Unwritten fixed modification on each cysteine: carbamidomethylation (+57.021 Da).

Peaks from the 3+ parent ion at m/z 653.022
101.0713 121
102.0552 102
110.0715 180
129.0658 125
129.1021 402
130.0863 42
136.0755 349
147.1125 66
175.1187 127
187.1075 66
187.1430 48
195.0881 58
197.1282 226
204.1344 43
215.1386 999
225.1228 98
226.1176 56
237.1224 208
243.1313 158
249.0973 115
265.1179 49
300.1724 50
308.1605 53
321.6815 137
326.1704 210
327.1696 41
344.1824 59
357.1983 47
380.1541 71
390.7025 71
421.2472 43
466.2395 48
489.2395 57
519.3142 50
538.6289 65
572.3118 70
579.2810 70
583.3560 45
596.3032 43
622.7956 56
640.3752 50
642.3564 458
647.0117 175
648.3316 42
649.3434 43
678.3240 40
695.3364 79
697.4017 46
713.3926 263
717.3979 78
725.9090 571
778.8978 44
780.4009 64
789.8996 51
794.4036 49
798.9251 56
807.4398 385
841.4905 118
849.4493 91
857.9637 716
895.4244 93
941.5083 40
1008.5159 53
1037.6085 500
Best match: EITYGNNKPVKAPLQER
Confidence: 99%
Mods: none | Formula: C86H141N25O27 | Bond coverage: 11 of 16 | Species: Homo sapiens | Observed mass: 1956.044 Da | Residues the ladder does not order: E1-I2, P9-V10, P13-E16
Ions assigned: 215.1386 a2+, 857.9637 y15++, 725.9090 y13++, 1037.6085 y9+, 642.3564 y5+, 807.4398 y14++, 136.0755 Imm-Y, 713.3926 y6+, 197.1282 int(PV), 326.1704 b3-H2O+, 237.1224 int(TY-CO), 647.0117 parent-H2O+++, 243.1313 b2+, 321.6815 y5++, 175.1187 y1+, 101.0713 Imm-Q, 841.4905 y7+, 102.0552 a1+, 225.1228 b2-H2O+, 849.4493 y15-NH3++, 717.3979 y13-NH3++, 572.3118 y15+++, 538.6289 y14+++, 344.1824 b3+, 798.9251 y14-NH3++, 640.3752 y11++, 265.1179 int(TY), 357.1983 y6++, 697.4017 y12++, 583.3560 y10++, 421.2472 y7++, 649.3434 b12-H2O++

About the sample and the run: The origin of the sample is Homo sapiens. Conditions of this sample: material: ejaculated spermatozoa. Protein cleavage by trypsin. Acquired with HCD fragmentation.